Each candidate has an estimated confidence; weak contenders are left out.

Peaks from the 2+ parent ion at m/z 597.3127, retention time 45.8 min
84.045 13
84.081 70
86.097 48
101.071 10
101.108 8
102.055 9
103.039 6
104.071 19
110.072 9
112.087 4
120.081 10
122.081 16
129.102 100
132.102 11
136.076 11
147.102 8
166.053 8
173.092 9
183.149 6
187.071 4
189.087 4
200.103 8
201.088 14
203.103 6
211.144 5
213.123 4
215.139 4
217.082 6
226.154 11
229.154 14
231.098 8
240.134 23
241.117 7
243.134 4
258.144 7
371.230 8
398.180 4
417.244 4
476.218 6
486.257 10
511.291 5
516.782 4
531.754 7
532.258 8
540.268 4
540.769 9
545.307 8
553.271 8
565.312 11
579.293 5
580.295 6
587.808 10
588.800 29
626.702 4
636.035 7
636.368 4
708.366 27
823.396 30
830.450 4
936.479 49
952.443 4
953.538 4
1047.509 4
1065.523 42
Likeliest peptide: KEIDYQREL (high)
Elemental formula: C52H84N14O18 | Precursor error: +1.7 ppm | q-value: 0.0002 | Protein match: U3 small nucleolar RNA-associated protein 15 homolog (UTP15, Q8TED0) | Protein positions: 472-480 | Protein's organism: Homo sapiens | Observed mass: 1192.611 Da
Explained peaks: E-H2O immonium (84.045); K-NH3 immonium (84.081); L/I immonium (86.097); Q immonium (101.071); a1 (101.108); E immonium (102.055); R-NH3 immonium (112.087); y1 (132.102); Y immonium (136.076); b2-H2O (240.134); b2-NH3 (241.117); y2-H2O (243.134); b2 (258.144); b3 (371.230); y3 (417.244); b4 (486.257); y4 (545.307); prec-NH3(2+) (588.800); y5 (708.366); y6 (823.396); y7 (936.479); y8-H2O (1047.509); y8 (1065.523)

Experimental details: This sample is of Homo sapiens origin. The study asks how the aminopeptidase ERAP2 shapes the peptide repertoire presented by HLA-B*40:02, an MHC class I allele linked to ankylosing spondylitis. HLA-B*40:02-bound peptides from wild-type and CRISPR ERAP2-knockout C1R-B*40:02 transfectant cells were compared by label-free quantitative LC-MS/MS, with three independent preparations per cell line. Sample conditions: strain: HMy2.C1R transfected with HLA-B*40:02; material: B lymphoblastoid cells; extract: HLA class I-bound peptides (W6/32 immunoaffinity, acid elution). The peptides were analyzed without enzymatic digestion. Fragmentation by HCD; spectra measured on Q Exactive.